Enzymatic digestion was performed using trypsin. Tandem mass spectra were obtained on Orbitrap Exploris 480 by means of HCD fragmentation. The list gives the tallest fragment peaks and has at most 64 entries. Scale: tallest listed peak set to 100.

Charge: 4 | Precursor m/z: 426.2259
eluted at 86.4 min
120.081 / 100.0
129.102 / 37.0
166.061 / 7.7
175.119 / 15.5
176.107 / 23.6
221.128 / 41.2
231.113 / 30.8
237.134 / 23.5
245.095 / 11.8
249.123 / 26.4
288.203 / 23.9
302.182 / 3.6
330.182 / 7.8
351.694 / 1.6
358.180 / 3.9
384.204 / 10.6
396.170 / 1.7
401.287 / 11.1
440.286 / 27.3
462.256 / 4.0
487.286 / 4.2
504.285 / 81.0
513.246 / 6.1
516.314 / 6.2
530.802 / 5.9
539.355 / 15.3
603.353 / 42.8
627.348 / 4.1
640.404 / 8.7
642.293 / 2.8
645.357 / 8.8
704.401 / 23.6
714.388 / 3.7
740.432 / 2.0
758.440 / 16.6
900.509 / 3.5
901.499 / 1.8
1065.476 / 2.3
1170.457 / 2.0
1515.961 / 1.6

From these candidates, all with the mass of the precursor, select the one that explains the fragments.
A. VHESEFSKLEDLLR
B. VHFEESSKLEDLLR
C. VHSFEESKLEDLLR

Answer: B (VHFEESSKLEDLLR). Compare the matched b and y ions: 8 for A, 12 for B and 8 for C.

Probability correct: 99%
Ion assignments: imm F 120.081, y(1) 175.119, b(2) 237.134, y(2) 288.203, b(3) 384.204, y(3) 401.287, y(8)++ 487.286, b(4) 513.246, y(4) 516.314, y(9)++ 530.802, y(5)-H2O 627.348, b(5) 642.293, y(5) 645.357, y(6)-H2O 740.432, y(6) 758.440